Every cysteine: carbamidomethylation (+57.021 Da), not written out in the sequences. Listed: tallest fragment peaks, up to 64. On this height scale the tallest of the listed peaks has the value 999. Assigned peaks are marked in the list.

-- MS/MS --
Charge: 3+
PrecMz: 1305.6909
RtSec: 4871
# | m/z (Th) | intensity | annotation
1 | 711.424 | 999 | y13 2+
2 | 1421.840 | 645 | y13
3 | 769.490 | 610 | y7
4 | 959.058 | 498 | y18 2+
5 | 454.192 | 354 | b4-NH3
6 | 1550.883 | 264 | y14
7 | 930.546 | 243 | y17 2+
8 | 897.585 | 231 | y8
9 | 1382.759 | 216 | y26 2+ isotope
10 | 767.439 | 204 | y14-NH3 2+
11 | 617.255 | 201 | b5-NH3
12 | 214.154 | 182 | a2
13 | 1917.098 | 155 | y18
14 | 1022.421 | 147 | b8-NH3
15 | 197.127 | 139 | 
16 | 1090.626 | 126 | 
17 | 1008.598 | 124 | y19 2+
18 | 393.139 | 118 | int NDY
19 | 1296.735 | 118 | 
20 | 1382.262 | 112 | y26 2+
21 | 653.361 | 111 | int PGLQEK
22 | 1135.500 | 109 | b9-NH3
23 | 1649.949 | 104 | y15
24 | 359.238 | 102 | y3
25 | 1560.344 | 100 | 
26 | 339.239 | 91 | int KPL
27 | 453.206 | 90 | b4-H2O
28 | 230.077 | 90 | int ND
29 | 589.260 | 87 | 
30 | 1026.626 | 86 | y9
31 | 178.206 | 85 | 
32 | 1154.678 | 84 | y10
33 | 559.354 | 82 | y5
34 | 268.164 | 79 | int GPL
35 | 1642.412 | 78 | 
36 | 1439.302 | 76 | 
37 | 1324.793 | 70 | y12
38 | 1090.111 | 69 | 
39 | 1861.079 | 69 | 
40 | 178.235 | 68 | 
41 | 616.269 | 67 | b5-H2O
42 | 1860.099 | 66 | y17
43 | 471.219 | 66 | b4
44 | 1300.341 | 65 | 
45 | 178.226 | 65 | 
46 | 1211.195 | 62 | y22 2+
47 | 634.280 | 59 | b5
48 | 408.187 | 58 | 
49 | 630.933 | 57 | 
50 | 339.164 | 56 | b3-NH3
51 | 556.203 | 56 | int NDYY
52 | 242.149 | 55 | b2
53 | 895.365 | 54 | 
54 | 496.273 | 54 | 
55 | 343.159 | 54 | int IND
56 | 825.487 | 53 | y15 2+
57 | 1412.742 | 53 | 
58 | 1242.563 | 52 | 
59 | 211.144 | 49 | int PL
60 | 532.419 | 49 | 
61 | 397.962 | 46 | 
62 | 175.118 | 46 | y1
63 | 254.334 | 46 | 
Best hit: QINDYYNQLGDGILEYVGPLVEPGLQEKPLSIALR (high, 99%)
Mods: none; Calculated mass: 3914.0466 Da; Mass error: +1.1 ppm; Explained intensity: 81%; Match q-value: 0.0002; Source protein: DNA-directed RNA polymerase subunit omega (rpoZ, A0QWT1); Position in protein: 60-94; Protein's organism: Mycolicibacterium smegmatis; Measured neutral mass: 3914.051 Da; Stretches of unproven order: Q1-I2, N3-D4, Y6-L9, G10-I13, L14-Y16, P19-L20, G24-L25, P29-L30, S31-I32, A33-L34

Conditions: Species sampled: Mycolicibacterium smegmatis. For digestion, trypsin was used. Which instrument and fragmentation? Orbitrap Fusion Lumos and HCD.